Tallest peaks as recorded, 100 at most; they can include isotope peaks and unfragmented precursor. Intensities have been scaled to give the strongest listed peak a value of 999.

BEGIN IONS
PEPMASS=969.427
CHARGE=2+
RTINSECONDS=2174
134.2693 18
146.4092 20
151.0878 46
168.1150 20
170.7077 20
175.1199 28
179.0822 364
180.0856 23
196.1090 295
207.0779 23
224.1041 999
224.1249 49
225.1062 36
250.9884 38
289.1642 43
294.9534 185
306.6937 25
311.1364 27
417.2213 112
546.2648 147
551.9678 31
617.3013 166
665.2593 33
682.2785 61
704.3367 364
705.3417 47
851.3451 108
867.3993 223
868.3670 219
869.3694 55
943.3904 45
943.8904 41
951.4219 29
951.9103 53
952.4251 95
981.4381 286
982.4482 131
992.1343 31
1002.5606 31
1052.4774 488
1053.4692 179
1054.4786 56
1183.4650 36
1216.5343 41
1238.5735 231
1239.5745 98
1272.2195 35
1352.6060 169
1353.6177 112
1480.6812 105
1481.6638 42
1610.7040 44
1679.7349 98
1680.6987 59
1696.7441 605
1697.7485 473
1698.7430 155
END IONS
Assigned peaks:
175.1199 → y1 +R
289.1642 → y2 +N
417.2213 → y3 +Q
546.2648 → y4 +E
617.3013 → y5 +A
704.3367 → y6 +S
867.3993 → y7 +Y
981.4381 → y8 +N
1052.4774 → y9 +A
1238.5735 → y10 +W
1352.6060 → y11 +N
1480.6812 → y12 +Q
1696.7441 → y14 +SE
1679.7349 → y14-NH3
224.1041 → b2-H2O
311.1364 → b3-H2O
682.2785 → b6-H2O
868.3670 → b7-H2O
225.1062 → b2-H2O isotope
705.3417 → y6 isotope
869.3694 → b7-H2O isotope
982.4482 → y8 isotope
1239.5745 → y10 isotope
1353.6177 → y11 isotope
1697.7485 → y14 isotope
1698.7430 → y14 2nd isotope
Peptide call: [+42.0106]-QASEQNWANYSAEQNR 0.99
Modified residues: acetylation on the N-terminus
Explained intensity: 72%
Bond coverage: 13 of 15
From protein: Gap junction alpha-1 protein (GJA1, P17302)
Location: 304-319
Taxon: Homo sapiens
Measured neutral mass: 1936.839 Da
Order taken from the database: Q1-A2, S3-E4

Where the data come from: In terms of species, the sample is from Homo sapiens. Proteins were cut into peptides with trypsin. The data were collected using HCD fragmentation.